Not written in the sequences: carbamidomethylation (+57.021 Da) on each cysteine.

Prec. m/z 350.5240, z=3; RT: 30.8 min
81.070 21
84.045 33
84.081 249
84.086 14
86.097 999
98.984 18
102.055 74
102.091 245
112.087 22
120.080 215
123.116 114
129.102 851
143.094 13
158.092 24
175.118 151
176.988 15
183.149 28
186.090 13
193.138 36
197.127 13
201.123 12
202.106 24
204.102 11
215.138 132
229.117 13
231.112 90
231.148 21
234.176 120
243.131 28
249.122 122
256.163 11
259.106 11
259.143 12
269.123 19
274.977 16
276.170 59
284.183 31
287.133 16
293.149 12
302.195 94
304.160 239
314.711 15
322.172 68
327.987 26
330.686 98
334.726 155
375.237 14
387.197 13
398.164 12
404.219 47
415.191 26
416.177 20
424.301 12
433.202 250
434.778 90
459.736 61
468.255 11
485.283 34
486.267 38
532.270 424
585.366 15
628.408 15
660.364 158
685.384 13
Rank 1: LEFKVEER [high]
Calculated monoisotopic mass: 1048.5553 Da | Precursor error: -4.9 ppm | Backbone bonds with an ion: 6 of 7 | Protein: Putative dihem cytochrome c (NITMOv2_0741, A0A0K2G990) | Measured neutral mass: 1048.550 Da
Peak assignments:
L/I immonium 86.10
y4 532.27
y3 433.20
K-17 immonium 84.08
y2 304.16
F immonium 120.08
y5 660.36
y1 175.12
a2 215.14
y5^2+ 330.69
E immonium 102.06
y5-17^2+ 322.17
y7-18^2+ 459.74
int FK 276.17
y6^2+ 404.22
E-18 immonium 84.05
b2 243.13
y3-18 415.19
y1-17 158.09
R-17 immonium 112.09
y3-17 416.18
y2-17 287.13
int FKV 375.24
int VE 229.12
int VE-28 201.12

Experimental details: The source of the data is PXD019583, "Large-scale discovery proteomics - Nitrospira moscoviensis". The sample was taken from Nitrospira moscoviensis. Recorded for this sample: run type: fraction series; strain: M-1; genome: NZ_CP011801.1; material: cells; medium: NOB mineral salts medium with nitrite; setting: membrane bioreactor, steady state; extract: soluble protein fraction, high pH reversed-phase fractionated; fraction: high pH fraction 8. Cleaved with trypsin. Mass spectrometer: Q Exactive.